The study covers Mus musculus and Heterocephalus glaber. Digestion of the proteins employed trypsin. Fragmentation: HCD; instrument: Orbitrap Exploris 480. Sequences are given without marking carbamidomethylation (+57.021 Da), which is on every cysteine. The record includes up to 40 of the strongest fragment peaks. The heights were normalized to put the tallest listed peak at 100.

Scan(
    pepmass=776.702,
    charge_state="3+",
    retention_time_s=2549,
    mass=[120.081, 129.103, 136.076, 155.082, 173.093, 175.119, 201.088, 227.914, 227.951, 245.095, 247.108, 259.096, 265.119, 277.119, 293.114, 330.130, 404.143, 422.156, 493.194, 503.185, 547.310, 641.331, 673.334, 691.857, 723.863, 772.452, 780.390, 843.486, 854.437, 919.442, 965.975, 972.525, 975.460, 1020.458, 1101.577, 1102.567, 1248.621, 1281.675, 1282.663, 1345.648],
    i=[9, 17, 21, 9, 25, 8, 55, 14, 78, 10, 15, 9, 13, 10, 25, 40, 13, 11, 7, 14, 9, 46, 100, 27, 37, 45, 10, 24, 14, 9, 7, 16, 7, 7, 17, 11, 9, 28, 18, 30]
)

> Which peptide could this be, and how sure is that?
AEEYEFLTPM(+15.99)EEAPKGMLAR, 99%

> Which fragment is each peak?
120.081 -> imm(F), 136.076 -> imm(Y), 173.093 -> a2, 175.119 -> y1, 201.088 -> b2, 245.095 -> int(PM(+15.99)), 265.119 -> int(EY-CO), 277.119 -> int(EF), 293.114 -> int(EY), 330.130 -> b3, 404.143 -> int(EEY-H2O), 422.156 -> int(EEY), 493.194 -> b4, 503.185 -> int(PM(+15.99)EE), 547.310 -> y5, 641.331 -> y12-CH4SO(2+), 673.334 -> y12(2+), 691.857 -> y13-CH4SO(2+), 723.863 -> y13(2+), 772.452 -> y7, 780.390 -> y14(2+), 843.486 -> y8, 972.525 -> y9, 1101.577 -> y10, 1248.621 -> y11, 1345.648 -> y12

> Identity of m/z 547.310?
The m/z 547.310 peak is y5, meaning the last 5 residues (GMLAR), charge 1+.

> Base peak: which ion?
m/z 673.334: y12(2+), the last 12 residues (PMEEAPKGMLAR), charge 2+.

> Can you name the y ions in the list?
y1, y5, y7, y8, y9, y10, y11, y12, y13 and y14.

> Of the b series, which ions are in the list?
b2, b3 and b4.